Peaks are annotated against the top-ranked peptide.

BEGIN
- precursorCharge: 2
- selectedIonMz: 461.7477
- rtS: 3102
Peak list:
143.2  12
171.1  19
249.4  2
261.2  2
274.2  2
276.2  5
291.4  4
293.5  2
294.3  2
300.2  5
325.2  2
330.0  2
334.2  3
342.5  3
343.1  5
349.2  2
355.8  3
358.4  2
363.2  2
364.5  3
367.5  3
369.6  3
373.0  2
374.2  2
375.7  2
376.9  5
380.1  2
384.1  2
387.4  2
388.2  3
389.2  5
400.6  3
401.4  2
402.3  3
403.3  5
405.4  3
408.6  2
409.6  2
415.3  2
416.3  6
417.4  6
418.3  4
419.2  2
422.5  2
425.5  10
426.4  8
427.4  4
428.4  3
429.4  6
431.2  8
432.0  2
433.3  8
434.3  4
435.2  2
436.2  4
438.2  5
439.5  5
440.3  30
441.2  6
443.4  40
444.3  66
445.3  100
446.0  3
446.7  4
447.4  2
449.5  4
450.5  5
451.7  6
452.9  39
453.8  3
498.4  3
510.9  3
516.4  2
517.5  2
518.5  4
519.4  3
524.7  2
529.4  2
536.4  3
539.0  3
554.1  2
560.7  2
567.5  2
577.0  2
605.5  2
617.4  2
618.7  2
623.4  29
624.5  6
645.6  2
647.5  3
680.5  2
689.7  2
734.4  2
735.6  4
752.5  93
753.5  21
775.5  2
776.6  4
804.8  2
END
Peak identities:
276.2 → y(2)
536.4 → y(4)
623.4 → y(5)
752.5 → y(6)
171.1 → b(2)
300.2 → b(3)
647.5 → b(6)
734.4 → y(6)-H2O
143.2 → a(2)
452.9 → p-H2O++
624.5 → y(5) iso1
753.5 → y(6) iso1
Proposed peptide: GIESFIEK [confident, 99%]
Modifications: none | Calculated monoisotopic mass: 921.4807 Da | Mass error: +0.1 ppm | Matched intensity: 32% | Cleavages seen: 4 of 7 | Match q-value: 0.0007 | Order not shown by the fragments: G1-I2, F5-I6, E7-K8

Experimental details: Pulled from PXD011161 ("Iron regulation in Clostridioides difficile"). Sampled organism(s): Clostridioides difficile 050-P50-2011. Conditions of this sample: material: cells (cytoplasmic proteome); genotype: wild type; treatment: high iron; dose: 15 µM iron; time: exponential growth phase; medium: Clostridium difficile minimal medium (CDMM). Peptides were produced with trypsin as the protease. MS2 spectra: CID, acquired on LTQ Orbitrap Elite. Fragment m/z values are accurate only to about 0.5.